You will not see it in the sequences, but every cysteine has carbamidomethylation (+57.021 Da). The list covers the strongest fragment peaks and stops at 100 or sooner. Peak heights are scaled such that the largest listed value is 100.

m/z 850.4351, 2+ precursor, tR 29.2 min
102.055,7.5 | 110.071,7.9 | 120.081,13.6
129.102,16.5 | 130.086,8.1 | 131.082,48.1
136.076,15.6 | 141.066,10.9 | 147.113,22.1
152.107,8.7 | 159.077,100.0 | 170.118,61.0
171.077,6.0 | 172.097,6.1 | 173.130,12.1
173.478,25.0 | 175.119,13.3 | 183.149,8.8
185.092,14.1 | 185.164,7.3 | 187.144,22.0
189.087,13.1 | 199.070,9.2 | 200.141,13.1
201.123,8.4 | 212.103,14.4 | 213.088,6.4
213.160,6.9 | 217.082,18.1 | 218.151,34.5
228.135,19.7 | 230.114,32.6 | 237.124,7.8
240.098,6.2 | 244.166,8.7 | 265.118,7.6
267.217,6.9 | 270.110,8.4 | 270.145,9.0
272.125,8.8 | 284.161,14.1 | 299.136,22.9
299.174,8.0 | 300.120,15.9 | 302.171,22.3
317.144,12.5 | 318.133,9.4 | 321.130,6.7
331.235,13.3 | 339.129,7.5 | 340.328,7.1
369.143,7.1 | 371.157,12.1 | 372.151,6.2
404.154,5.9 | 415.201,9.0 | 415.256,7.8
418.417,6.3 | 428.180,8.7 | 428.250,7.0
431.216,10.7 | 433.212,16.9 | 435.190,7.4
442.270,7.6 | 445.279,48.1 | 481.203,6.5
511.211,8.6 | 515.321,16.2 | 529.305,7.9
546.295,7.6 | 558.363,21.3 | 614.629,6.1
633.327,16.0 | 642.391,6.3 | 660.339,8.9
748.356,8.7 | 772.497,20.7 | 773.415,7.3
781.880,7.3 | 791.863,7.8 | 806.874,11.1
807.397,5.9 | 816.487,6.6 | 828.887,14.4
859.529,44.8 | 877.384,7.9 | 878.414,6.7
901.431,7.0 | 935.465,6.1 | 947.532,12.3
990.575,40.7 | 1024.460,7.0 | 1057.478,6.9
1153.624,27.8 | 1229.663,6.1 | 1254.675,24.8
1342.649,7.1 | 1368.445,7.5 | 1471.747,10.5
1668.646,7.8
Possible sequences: {"SAASETYMSK[hydroxyisobutyryl]INIAK": "90%"}
Monoisotopic mass: 1698.8498 Da
Mass error: +3.4 ppm
Share of listed intensity explained: 58%
Bond coverage: 13 of 14
Precursor neutral mass: 1698.856 Da
Labelled peaks:
m/z 102.055: imm(E)
m/z 129.102: y1-H2O
m/z 130.086: y1-NH3
m/z 131.082: a2
m/z 136.076: imm(Y)
m/z 141.066: b2-H2O
m/z 147.113: y1
m/z 159.077: b2
m/z 189.087: internal-SE-CO
m/z 199.070: internal-SE-H2O
m/z 200.141: y2-H2O
m/z 201.123: y2-NH3
m/z 212.103: b3-H2O
m/z 217.082: internal-SE
m/z 218.151: y2
m/z 228.135: internal-IN
m/z 230.114: b3
m/z 237.124: internal-TY-CO
m/z 265.118: internal-TY
m/z 284.161: internal-SK[hydroxyisobutyryl]-H2O
m/z 299.136: b4-H2O
m/z 299.174: internal-NIA
m/z 300.120: internal-SET-H2O
m/z 302.171: internal-SK[hydroxyisobutyryl]
m/z 317.144: b4
m/z 318.133: internal-SET
m/z 331.235: y3
m/z 415.201: internal-MSK[hydroxyisobutyryl]-H2O
m/z 415.256: internal-SK[hydroxyisobutyryl]I
m/z 428.180: b5-H2O
m/z 428.250: y4-NH3
m/z 433.212: internal-MSK[hydroxyisobutyryl]
m/z 442.270: internal-K[hydroxyisobutyryl]IN
m/z 445.279: y4
m/z 546.295: internal-MSK[hydroxyisobutyryl]I
m/z 558.363: y5
m/z 772.497: y6
m/z 859.529: y7
m/z 990.575: y8
m/z 1153.624: y9
m/z 1254.675: y10

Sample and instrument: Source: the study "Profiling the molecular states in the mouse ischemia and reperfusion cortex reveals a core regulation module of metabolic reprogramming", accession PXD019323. In terms of species, the sample is from Mus musculus. For digestion, trypsin was used. Spectra were acquired by HCD fragmentation; the instrument was Q Exactive Plus.